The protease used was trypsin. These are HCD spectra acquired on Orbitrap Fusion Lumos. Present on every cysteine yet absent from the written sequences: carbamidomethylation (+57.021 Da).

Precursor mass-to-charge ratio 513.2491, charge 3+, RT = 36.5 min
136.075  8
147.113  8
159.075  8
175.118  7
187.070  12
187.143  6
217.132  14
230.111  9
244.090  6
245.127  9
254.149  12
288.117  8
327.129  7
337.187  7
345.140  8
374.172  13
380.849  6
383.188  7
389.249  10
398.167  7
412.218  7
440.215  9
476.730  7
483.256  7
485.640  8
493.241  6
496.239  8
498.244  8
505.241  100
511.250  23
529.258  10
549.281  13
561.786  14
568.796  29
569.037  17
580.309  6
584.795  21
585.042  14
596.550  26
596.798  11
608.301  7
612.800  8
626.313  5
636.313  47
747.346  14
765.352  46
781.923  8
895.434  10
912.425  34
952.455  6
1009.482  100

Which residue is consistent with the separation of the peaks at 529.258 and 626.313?
gap=97.055; residue=proline (P); residue mass=97.053

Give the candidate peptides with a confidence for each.
  AGEGTLPFESCK(+114.04)K, probable

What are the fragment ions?
- y1, 147.113
- y2, 389.249
- y3, 549.281
- y4, 636.313
- y5, 765.352
- y5²⁺, 383.188
- y6, 912.425
- y7, 1009.482
- y7²⁺, 505.241
- y8²⁺, 561.786
- b6, 529.258
- b7, 626.313
- y5-H2O, 747.346
- y5-H2O²⁺, 374.172
- y7-H2O²⁺, 496.239
- b5-H2O, 398.167
- b6-H2O, 511.250
- b7-H2O, 608.301
- a3, 230.111
- int(GT), 159.075
- int(GE), 187.070
- int(PF-CO), 217.132
- int(GEG), 244.090
- int(PF), 245.127
- int(EGT), 288.117
- int(GEGT), 345.140

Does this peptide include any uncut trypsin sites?
No missed sites.

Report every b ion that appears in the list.
b6 and b7.

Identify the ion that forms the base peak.
mz=505.241; ion=y7²⁺; description=the last 7 residues (PFESCKK), charge 2+

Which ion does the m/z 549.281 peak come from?
Assignment for m/z 549.281: y3, i.e. the last 3 residues (CKK), charge 1+.